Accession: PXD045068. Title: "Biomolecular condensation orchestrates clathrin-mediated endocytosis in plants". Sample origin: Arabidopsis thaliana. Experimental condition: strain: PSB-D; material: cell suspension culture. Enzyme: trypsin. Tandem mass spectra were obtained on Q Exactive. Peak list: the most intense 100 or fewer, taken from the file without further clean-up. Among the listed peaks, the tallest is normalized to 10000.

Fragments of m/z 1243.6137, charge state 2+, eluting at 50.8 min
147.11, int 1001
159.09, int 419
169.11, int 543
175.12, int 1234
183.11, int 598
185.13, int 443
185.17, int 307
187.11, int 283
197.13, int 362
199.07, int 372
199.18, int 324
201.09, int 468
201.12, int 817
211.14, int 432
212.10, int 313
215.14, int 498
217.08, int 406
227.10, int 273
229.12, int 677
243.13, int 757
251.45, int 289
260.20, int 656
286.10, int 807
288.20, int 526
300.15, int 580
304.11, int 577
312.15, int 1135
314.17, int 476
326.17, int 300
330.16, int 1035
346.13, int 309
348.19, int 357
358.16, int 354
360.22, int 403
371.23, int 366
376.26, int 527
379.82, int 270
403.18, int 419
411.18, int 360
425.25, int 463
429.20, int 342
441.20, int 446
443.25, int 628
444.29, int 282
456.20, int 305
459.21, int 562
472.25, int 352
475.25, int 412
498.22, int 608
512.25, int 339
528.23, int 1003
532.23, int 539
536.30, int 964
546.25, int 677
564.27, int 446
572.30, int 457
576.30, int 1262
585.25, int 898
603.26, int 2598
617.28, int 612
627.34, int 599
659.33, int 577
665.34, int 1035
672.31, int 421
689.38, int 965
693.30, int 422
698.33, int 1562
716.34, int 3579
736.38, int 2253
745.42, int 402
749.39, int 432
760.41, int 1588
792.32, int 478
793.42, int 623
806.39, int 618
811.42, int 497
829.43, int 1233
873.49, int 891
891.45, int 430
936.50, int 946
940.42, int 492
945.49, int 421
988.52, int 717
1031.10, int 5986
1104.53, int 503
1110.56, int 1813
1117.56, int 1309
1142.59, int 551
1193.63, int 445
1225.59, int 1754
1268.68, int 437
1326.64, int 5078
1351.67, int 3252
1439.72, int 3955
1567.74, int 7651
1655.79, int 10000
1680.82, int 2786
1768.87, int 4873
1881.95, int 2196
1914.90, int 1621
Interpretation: LSEIESFLSESFEDIALTDAAAK, confident
Calculated mass: 2485.2112 Da; Error: +0.7 ppm; Bond coverage: 17 of 22; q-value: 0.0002; Residues whose order the peaks leave open: L1-S2, S9-E10, S11-F12
Marked peaks:
  147.11 y1
  360.22 y4
  475.25 y5
  576.30 y6
  689.38 y7
  760.41 y8
  873.49 y9
  988.52 y10
  1117.56 y11
  1351.67 y13
  1567.74 y15
  1680.82 y16
  1914.90 y18
  201.12 b2
  330.16 b3
  443.25 b4
  572.30 b5
  659.33 b6
  806.39 b7
  183.11 b2-H2O
  312.15 b3-H2O
  425.25 b4-H2O
  286.10 SES-H2O internal
  300.15 DIA internal
  304.11 SES internal
  348.19 SFL internal
  429.20 EDIA internal